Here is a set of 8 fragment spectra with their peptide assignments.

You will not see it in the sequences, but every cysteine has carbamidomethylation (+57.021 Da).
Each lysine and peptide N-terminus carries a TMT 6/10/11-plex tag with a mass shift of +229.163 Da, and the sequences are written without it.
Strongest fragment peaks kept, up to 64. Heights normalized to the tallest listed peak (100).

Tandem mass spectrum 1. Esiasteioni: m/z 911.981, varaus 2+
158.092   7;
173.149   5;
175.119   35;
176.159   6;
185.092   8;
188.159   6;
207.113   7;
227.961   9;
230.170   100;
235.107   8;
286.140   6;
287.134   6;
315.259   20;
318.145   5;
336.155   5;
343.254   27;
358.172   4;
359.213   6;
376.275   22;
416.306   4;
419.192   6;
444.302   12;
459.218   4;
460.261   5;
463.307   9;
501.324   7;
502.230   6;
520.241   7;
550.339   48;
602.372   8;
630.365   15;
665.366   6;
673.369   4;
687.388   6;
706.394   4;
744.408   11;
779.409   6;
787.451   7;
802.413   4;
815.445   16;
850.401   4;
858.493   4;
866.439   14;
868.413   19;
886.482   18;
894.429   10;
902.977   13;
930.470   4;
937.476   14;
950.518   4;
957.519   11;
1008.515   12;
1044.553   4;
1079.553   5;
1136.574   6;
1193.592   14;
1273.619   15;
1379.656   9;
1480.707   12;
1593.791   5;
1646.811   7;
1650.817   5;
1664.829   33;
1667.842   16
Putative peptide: LTGEGGAAASNDSSK (0.99)
Modified residues: only the fixed ones; Chemical formula: C69[13C]8H129N19[15N]2O29; Calculated monoisotopic mass: 1821.9474 Da; Share of listed intensity explained: 64%; Cleavages seen: 14 of 14; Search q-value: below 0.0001; Stretches of unproven order: none
Assigned peaks:
158.092   7 = n/a;
173.149   5 = n/a;
175.119   35 = n/a;
176.159   6 = n/a;
185.092   8 = n/a;
188.159   6 = n/a;
207.113   7 = n/a;
227.961   9 = n/a;
230.170   100 = cleaved tag;
235.107   8 = n/a;
286.140   6 = n/a;
287.134   6 = n/a;
315.259   20 = a1;
318.145   5 = n/a;
336.155   5 = n/a;
343.254   27 = b1;
358.172   4 = n/a;
359.213   6 = n/a;
376.275   22 = y1;
416.306   4 = a2;
419.192   6 = n/a;
444.302   12 = b2;
459.218   4 = n/a;
460.261   5 = n/a;
463.307   9 = y2;
501.324   7 = b3;
502.230   6 = n/a;
520.241   7 = n/a;
550.339   48 = y3;
602.372   8 = a4;
630.365   15 = b4;
665.366   6 = y4;
673.369   4 = n/a;
687.388   6 = b5;
706.394   4 = n/a;
744.408   11 = b6;
779.409   6 = y5;
787.451   7 = a7;
802.413   4 = n/a;
815.445   16 = b7;
850.401   4 = n/a;
858.493   4 = a8;
866.439   14 = y6;
868.413   19 = n/a;
886.482   18 = b8;
894.429   10 = n/a;
902.977   13 = parent-H2O^2;
930.470   4 = n/a;
937.476   14 = y7;
950.518   4 = n/a;
957.519   11 = b9;
1008.515   12 = y8;
1044.553   4 = b10;
1079.553   5 = y9;
1136.574   6 = y10;
1193.592   14 = y11;
1273.619   15 = b12;
1379.656   9 = y13;
1480.707   12 = y14;
1593.791   5 = n/a;
1646.811   7 = n/a;
1650.817   5 = n/a;
1664.829   33 = n/a;
1667.842   16 = n/a

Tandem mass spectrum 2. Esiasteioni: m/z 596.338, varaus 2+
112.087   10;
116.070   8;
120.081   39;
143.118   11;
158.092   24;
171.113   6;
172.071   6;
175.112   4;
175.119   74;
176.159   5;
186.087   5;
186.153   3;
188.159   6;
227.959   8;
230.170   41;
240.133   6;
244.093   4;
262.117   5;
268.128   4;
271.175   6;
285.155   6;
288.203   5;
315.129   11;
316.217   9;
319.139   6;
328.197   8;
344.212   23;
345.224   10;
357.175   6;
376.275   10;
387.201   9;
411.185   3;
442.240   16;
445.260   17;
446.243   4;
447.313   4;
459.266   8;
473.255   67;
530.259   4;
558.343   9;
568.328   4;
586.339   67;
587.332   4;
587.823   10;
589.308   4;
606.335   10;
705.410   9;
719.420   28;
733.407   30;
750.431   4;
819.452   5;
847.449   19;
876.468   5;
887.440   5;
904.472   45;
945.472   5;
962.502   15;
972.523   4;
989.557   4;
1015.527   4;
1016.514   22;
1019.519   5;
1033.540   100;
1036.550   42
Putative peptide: NELFNGIR (0.99)
Modified residues: only the fixed ones; Chemical formula: C50[13C]4H87N14[15N]O15; Calculated monoisotopic mass: 1190.6611 Da; Share of listed intensity explained: 67%; Cleavages seen: 7 of 7; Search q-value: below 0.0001; Stretches of unproven order: none
Assigned peaks:
112.087   10 = immonium R-NH3;
116.070   8 = n/a;
120.081   39 = immonium F;
143.118   11 = internal-GI-CO;
158.092   24 = y1-NH3;
171.113   6 = internal-GI;
172.071   6 = internal-NG;
175.112   4 = n/a;
175.119   74 = y1;
176.159   5 = n/a;
186.087   5 = n/a;
186.153   3 = n/a;
188.159   6 = n/a;
227.959   8 = n/a;
230.170   41 = cleaved tag;
240.133   6 = n/a;
244.093   4 = n/a;
262.117   5 = internal-FN;
268.128   4 = n/a;
271.175   6 = y2-NH3;
285.155   6 = internal-NGI;
288.203   5 = y2;
315.129   11 = n/a;
316.217   9 = a1;
319.139   6 = internal-FNG;
328.197   8 = y3-NH3;
344.212   23 = b1;
345.224   10 = y3;
357.175   6 = n/a;
376.275   10 = n/a;
387.201   9 = n/a;
411.185   3 = n/a;
442.240   16 = y4-NH3;
445.260   17 = a2;
446.243   4 = n/a;
447.313   4 = n/a;
459.266   8 = y4;
473.255   67 = b2;
530.259   4 = n/a;
558.343   9 = a3;
568.328   4 = b3-H2O;
586.339   67 = b3;
587.332   4 = parent-H2O^2;
587.823   10 = parent-NH3^2;
589.308   4 = y5-NH3;
606.335   10 = y5;
705.410   9 = a4;
719.420   28 = y6;
733.407   30 = b4;
750.431   4 = n/a;
819.452   5 = a5;
847.449   19 = b5;
876.468   5 = n/a;
887.440   5 = b6-NH3;
904.472   45 = b6;
945.472   5 = n/a;
962.502   15 = n/a;
972.523   4 = n/a;
989.557   4 = n/a;
1015.527   4 = n/a;
1016.514   22 = n/a;
1019.519   5 = n/a;
1033.540   100 = n/a;
1036.550   42 = n/a

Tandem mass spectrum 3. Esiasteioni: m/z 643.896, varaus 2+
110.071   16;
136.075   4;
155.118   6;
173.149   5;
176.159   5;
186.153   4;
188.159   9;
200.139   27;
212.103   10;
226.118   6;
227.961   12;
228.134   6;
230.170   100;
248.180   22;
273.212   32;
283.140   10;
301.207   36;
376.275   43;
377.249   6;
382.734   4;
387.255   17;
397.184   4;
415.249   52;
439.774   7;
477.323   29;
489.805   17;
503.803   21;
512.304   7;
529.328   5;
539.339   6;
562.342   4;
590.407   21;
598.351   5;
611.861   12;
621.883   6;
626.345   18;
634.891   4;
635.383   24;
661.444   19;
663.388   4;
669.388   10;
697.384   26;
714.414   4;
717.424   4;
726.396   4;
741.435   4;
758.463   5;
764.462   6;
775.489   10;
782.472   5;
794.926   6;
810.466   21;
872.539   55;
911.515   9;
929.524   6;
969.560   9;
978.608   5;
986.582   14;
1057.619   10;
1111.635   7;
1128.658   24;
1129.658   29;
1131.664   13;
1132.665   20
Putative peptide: ANPNALTK (0.99)
Modified residues: only the fixed ones; Chemical formula: C51[13C]8H101N13[15N]2O16; Calculated monoisotopic mass: 1285.7760 Da; Share of listed intensity explained: 63%; Cleavages seen: 7 of 7; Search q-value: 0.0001; Stretches of unproven order: none
Assigned peaks:
110.071   16 = n/a;
136.075   4 = n/a;
155.118   6 = n/a;
173.149   5 = n/a;
176.159   5 = n/a;
186.153   4 = n/a;
188.159   9 = n/a;
200.139   27 = n/a;
212.103   10 = internal-NP;
226.118   6 = n/a;
227.961   12 = n/a;
228.134   6 = n/a;
230.170   100 = cleaved tag;
248.180   22 = n/a;
273.212   32 = a1;
283.140   10 = internal-PNA;
301.207   36 = b1;
376.275   43 = y1;
377.249   6 = n/a;
382.734   4 = n/a;
387.255   17 = a2;
397.184   4 = internal-NPNA;
415.249   52 = b2;
439.774   7 = n/a;
477.323   29 = y2;
489.805   17 = n/a;
503.803   21 = n/a;
512.304   7 = b3;
529.328   5 = n/a;
539.339   6 = n/a;
562.342   4 = n/a;
590.407   21 = y3;
598.351   5 = a4;
611.861   12 = n/a;
621.883   6 = n/a;
626.345   18 = b4;
634.891   4 = parent-H2O^2;
635.383   24 = parent-NH3^2;
661.444   19 = y4;
663.388   4 = n/a;
669.388   10 = a5;
697.384   26 = b5;
714.414   4 = n/a;
717.424   4 = n/a;
726.396   4 = n/a;
741.435   4 = n/a;
758.463   5 = y5-NH3;
764.462   6 = n/a;
775.489   10 = y5;
782.472   5 = a6;
794.926   6 = n/a;
810.466   21 = b6;
872.539   55 = y6;
911.515   9 = b7;
929.524   6 = n/a;
969.560   9 = y7-NH3;
978.608   5 = n/a;
986.582   14 = y7;
1057.619   10 = n/a;
1111.635   7 = n/a;
1128.658   24 = n/a;
1129.658   29 = n/a;
1131.664   13 = n/a;
1132.665   20 = n/a

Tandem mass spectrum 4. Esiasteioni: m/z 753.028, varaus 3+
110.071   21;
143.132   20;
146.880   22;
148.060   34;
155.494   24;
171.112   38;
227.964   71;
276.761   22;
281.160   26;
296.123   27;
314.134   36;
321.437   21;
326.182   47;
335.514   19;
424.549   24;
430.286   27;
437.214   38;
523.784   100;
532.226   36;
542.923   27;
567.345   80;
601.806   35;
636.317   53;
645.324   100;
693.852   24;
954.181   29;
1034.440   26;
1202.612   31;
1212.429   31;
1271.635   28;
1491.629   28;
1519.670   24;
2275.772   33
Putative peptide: VTHPTDGHQSPPNQPTDAE (0.90)
Modified residues: only the fixed ones; Chemical formula: C92[13C]4H146N27[15N]O35; Calculated monoisotopic mass: 2256.0610 Da; Share of listed intensity explained: 47%; Cleavages seen: 7 of 18; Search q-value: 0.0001; Stretches of unproven order: V1-T2, P4-Q9, P12-Q14, P15-A18
Assigned peaks:
110.071   21 = immonium H;
143.132   20 = n/a;
146.880   22 = n/a;
148.060   34 = y1;
155.494   24 = n/a;
171.112   38 = n/a;
227.964   71 = n/a;
276.761   22 = n/a;
281.160   26 = n/a;
296.123   27 = internal-PTD-H2O;
314.134   36 = internal-PTD;
321.437   21 = n/a;
326.182   47 = n/a;
335.514   19 = n/a;
424.549   24 = n/a;
430.286   27 = b2;
437.214   38 = internal-THPT;
523.784   100 = n/a;
532.226   36 = y5;
542.923   27 = n/a;
567.345   80 = b3;
601.806   35 = b9^2;
636.317   53 = b10-H2O^2;
645.324   100 = b10^2;
693.852   24 = b11^2;
954.181   29 = n/a;
1034.440   26 = n/a;
1202.612   31 = b9;
1212.429   31 = n/a;
1271.635   28 = b10-H2O;
1491.629   28 = n/a;
1519.670   24 = n/a;
2275.772   33 = n/a

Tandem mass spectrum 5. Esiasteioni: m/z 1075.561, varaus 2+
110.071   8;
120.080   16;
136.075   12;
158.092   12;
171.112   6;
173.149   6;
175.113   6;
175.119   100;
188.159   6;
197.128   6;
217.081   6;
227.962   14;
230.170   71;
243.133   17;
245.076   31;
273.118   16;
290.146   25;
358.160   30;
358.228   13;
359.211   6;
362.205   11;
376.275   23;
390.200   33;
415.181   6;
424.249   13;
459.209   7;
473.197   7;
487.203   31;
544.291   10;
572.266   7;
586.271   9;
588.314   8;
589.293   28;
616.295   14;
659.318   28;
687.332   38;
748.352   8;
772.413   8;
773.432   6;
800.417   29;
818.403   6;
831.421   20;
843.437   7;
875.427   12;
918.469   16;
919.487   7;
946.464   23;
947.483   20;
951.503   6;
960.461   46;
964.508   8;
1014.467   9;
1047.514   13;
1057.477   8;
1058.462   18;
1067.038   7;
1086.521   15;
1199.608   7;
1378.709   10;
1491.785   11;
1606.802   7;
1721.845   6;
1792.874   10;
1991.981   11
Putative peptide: QADDIANEIIMQAGLYR (0.99)
Modified residues: only the fixed ones; Chemical formula: C90[13C]4H153N24[15N]O30S; Calculated monoisotopic mass: 2149.1040 Da; Share of listed intensity explained: 34%; Cleavages seen: 9 of 16; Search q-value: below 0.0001; Stretches of unproven order: N7-E8, I10-Y16
Assigned peaks:
110.071   8 = n/a;
120.080   16 = n/a;
136.075   12 = immonium Y;
158.092   12 = y1-NH3;
171.112   6 = n/a;
173.149   6 = n/a;
175.113   6 = n/a;
175.119   100 = y1;
188.159   6 = n/a;
197.128   6 = n/a;
217.081   6 = n/a;
227.962   14 = n/a;
230.170   71 = cleaved tag;
243.133   17 = n/a;
245.076   31 = n/a;
273.118   16 = n/a;
290.146   25 = n/a;
358.160   30 = n/a;
358.228   13 = b1;
359.211   6 = n/a;
362.205   11 = n/a;
376.275   23 = n/a;
390.200   33 = n/a;
415.181   6 = internal-ADDI;
424.249   13 = n/a;
459.209   7 = n/a;
473.197   7 = n/a;
487.203   31 = n/a;
544.291   10 = b3;
572.266   7 = n/a;
586.271   9 = n/a;
588.314   8 = y10-H2O^2;
589.293   28 = n/a;
616.295   14 = n/a;
659.318   28 = b4;
687.332   38 = n/a;
748.352   8 = n/a;
772.413   8 = n/a;
773.432   6 = n/a;
800.417   29 = n/a;
818.403   6 = n/a;
831.421   20 = n/a;
843.437   7 = b6;
875.427   12 = n/a;
918.469   16 = n/a;
919.487   7 = n/a;
946.464   23 = n/a;
947.483   20 = n/a;
951.503   6 = y8;
960.461   46 = n/a;
964.508   8 = n/a;
1014.467   9 = n/a;
1047.514   13 = n/a;
1057.477   8 = n/a;
1058.462   18 = n/a;
1067.038   7 = parent-NH3^2;
1086.521   15 = b8;
1199.608   7 = b9;
1378.709   10 = y12;
1491.785   11 = y13;
1606.802   7 = y14;
1721.845   6 = y15;
1792.874   10 = y16;
1991.981   11 = n/a

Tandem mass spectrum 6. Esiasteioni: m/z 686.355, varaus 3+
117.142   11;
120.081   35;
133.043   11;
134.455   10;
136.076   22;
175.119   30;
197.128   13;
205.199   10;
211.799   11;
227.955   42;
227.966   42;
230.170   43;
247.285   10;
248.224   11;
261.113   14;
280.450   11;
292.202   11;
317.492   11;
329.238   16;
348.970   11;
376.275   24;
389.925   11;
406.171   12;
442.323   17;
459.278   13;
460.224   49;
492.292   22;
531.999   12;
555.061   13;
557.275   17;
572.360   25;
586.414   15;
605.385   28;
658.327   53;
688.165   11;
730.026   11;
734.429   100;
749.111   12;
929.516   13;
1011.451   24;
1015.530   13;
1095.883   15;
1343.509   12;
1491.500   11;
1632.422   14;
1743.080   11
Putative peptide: VLYELAQCETEFVAR (0.98)
Modified residues: only the fixed ones; Chemical formula: C89[13C]4H146N21[15N]O28S; Calculated monoisotopic mass: 2056.0502 Da; Share of listed intensity explained: 37%; Cleavages seen: 7 of 14; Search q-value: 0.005; Stretches of unproven order: L5-Q7, C8-E11, F12-A14
Assigned peaks:
117.142   11 = n/a;
120.081   35 = immonium F;
133.043   11 = immonium C(cam);
134.455   10 = n/a;
136.076   22 = immonium Y;
175.119   30 = y1;
197.128   13 = n/a;
205.199   10 = n/a;
211.799   11 = n/a;
227.955   42 = n/a;
227.966   42 = n/a;
230.170   43 = cleaved tag;
247.285   10 = n/a;
248.224   11 = n/a;
261.113   14 = n/a;
280.450   11 = n/a;
292.202   11 = n/a;
317.492   11 = n/a;
329.238   16 = b1;
348.970   11 = n/a;
376.275   24 = n/a;
389.925   11 = n/a;
406.171   12 = n/a;
442.323   17 = b2;
459.278   13 = n/a;
460.224   49 = n/a;
492.292   22 = y4;
531.999   12 = n/a;
555.061   13 = n/a;
557.275   17 = n/a;
572.360   25 = n/a;
586.414   15 = n/a;
605.385   28 = b3;
658.327   53 = n/a;
688.165   11 = n/a;
730.026   11 = n/a;
734.429   100 = b4;
749.111   12 = n/a;
929.516   13 = n/a;
1011.451   24 = y8;
1015.530   13 = n/a;
1095.883   15 = n/a;
1343.509   12 = n/a;
1491.500   11 = n/a;
1632.422   14 = n/a;
1743.080   11 = n/a

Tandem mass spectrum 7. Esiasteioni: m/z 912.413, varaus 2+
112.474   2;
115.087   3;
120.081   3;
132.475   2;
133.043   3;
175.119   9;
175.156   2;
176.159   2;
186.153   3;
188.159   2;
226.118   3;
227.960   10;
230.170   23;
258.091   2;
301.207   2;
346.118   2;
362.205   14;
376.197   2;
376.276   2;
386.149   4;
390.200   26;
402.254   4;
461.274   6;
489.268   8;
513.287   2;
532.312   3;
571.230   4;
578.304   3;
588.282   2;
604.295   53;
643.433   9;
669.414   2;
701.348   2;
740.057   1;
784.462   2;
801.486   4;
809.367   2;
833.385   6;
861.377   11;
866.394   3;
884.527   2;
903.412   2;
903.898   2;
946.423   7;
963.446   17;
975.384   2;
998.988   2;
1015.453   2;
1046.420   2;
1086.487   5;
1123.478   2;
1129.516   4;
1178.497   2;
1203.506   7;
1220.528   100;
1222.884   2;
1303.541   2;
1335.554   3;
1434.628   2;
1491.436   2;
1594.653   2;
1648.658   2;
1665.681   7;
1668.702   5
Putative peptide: CVDPCPGACGQFAR (0.99)
Modified residues: only the fixed ones; Chemical formula: C72[13C]4H119N22[15N]O23S3; Calculated monoisotopic mass: 1822.8116 Da; Share of listed intensity explained: 79%; Cleavages seen: 11 of 13; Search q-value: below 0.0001; Stretches of unproven order: Q11-A13
Assigned peaks:
112.474   2 = n/a;
115.087   3 = n/a;
120.081   3 = immonium F;
132.475   2 = n/a;
133.043   3 = immonium C(cam);
175.119   9 = y1;
175.156   2 = n/a;
176.159   2 = n/a;
186.153   3 = n/a;
188.159   2 = n/a;
226.118   3 = internal-PGA;
227.960   10 = n/a;
230.170   23 = cleaved tag;
258.091   2 = internal-PC;
301.207   2 = n/a;
346.118   2 = internal-CGQ;
362.205   14 = a1;
376.197   2 = y3-NH3;
376.276   2 = n/a;
386.149   4 = internal-CPGA;
390.200   26 = b1;
402.254   4 = n/a;
461.274   6 = a2;
489.268   8 = b2;
513.287   2 = n/a;
532.312   3 = n/a;
571.230   4 = internal-PGACGQ;
578.304   3 = y5;
588.282   2 = n/a;
604.295   53 = b3;
643.433   9 = n/a;
669.414   2 = n/a;
701.348   2 = b4;
740.057   1 = n/a;
784.462   2 = n/a;
801.486   4 = n/a;
809.367   2 = y7;
833.385   6 = a5;
861.377   11 = b5;
866.394   3 = y8;
884.527   2 = n/a;
903.412   2 = parent-H2O^2;
903.898   2 = parent-NH3^2;
946.423   7 = y9-NH3;
963.446   17 = y9;
975.384   2 = n/a;
998.988   2 = n/a;
1015.453   2 = b7;
1046.420   2 = n/a;
1086.487   5 = b8;
1123.478   2 = y10;
1129.516   4 = n/a;
1178.497   2 = n/a;
1203.506   7 = y11-NH3;
1220.528   100 = y11;
1222.884   2 = n/a;
1303.541   2 = b10;
1335.554   3 = y12;
1434.628   2 = y13;
1491.436   2 = n/a;
1594.653   2 = n/a;
1648.658   2 = n/a;
1665.681   7 = n/a;
1668.702   5 = n/a

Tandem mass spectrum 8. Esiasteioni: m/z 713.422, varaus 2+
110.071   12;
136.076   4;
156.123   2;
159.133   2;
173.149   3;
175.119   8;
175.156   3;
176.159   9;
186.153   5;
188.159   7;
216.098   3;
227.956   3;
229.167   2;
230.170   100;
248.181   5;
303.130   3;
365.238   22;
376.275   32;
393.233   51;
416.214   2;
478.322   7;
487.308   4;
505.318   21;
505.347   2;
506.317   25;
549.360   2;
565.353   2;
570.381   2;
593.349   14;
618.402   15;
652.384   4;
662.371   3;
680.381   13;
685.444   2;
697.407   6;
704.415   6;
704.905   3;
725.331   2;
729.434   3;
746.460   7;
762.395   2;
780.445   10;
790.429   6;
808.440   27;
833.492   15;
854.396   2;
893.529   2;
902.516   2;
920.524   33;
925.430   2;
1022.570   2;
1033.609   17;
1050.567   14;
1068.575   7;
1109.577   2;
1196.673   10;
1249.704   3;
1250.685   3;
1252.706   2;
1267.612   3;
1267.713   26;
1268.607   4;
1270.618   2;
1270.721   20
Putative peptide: YISSQIEK (0.99)
Modified residues: only the fixed ones; Chemical formula: C59[13C]8H110N12[15N]2O19; Calculated monoisotopic mass: 1424.8281 Da; Share of listed intensity explained: 74%; Cleavages seen: 7 of 7; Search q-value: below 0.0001; Stretches of unproven order: none
Assigned peaks:
110.071   12 = n/a;
136.076   4 = immonium Y;
156.123   2 = n/a;
159.133   2 = n/a;
173.149   3 = n/a;
175.119   8 = n/a;
175.156   3 = n/a;
176.159   9 = n/a;
186.153   5 = n/a;
188.159   7 = n/a;
216.098   3 = internal-SQ;
227.956   3 = n/a;
229.167   2 = n/a;
230.170   100 = cleaved tag;
248.181   5 = n/a;
303.130   3 = internal-SSQ;
365.238   22 = a1;
376.275   32 = y1;
393.233   51 = b1;
416.214   2 = internal-ISSQ;
478.322   7 = a2;
487.308   4 = y2-H2O;
505.318   21 = y2;
505.347   2 = n/a;
506.317   25 = b2;
549.360   2 = n/a;
565.353   2 = a3;
570.381   2 = n/a;
593.349   14 = b3;
618.402   15 = y3;
652.384   4 = a4;
662.371   3 = b4-H2O;
680.381   13 = b4;
685.444   2 = n/a;
697.407   6 = n/a;
704.415   6 = parent-H2O^2;
704.905   3 = parent-NH3^2;
725.331   2 = n/a;
729.434   3 = y4-NH3;
746.460   7 = y4;
762.395   2 = n/a;
780.445   10 = a5;
790.429   6 = b5-H2O;
808.440   27 = b5;
833.492   15 = y5;
854.396   2 = n/a;
893.529   2 = n/a;
902.516   2 = y6-H2O;
920.524   33 = y6;
925.430   2 = n/a;
1022.570   2 = a7;
1033.609   17 = y7;
1050.567   14 = b7;
1068.575   7 = n/a;
1109.577   2 = n/a;
1196.673   10 = n/a;
1249.704   3 = n/a;
1250.685   3 = n/a;
1252.706   2 = n/a;
1267.612   3 = n/a;
1267.713   26 = n/a;
1268.607   4 = n/a;
1270.618   2 = n/a;
1270.721   20 = n/a

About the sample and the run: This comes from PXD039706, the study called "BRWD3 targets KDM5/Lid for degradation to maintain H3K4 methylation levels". Organism: Drosophila melanogaster. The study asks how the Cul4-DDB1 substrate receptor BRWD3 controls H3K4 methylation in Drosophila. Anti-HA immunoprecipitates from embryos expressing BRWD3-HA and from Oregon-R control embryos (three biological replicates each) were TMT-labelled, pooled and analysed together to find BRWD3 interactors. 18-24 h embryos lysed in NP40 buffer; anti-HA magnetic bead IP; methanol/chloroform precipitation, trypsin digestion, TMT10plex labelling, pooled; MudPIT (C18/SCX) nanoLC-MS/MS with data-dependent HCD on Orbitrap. Recorded for this sample: material: embryos; time: 18-24 h after egg laying; extract: anti-HA immunoprecipitation; mixed conditions: BRWD3-HA IP and Oregon-R control IP, 3 replicates each. Protein digestion was performed with trypsin. The instrument was Orbitrap Fusion, and the fragmentation method was HCD.